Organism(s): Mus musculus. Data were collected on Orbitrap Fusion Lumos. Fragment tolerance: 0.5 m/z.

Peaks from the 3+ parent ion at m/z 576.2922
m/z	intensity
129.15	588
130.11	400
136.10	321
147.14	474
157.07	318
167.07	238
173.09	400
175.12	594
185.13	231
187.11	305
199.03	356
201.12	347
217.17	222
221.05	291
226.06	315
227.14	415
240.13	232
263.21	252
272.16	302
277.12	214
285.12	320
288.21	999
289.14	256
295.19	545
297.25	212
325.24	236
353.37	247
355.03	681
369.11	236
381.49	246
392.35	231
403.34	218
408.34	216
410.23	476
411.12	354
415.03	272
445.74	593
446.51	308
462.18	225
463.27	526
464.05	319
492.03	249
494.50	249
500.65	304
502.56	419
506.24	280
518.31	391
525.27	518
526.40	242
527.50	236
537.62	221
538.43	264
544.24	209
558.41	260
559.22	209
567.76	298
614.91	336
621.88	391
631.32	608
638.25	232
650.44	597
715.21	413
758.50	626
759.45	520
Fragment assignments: -
Top hit: no confident match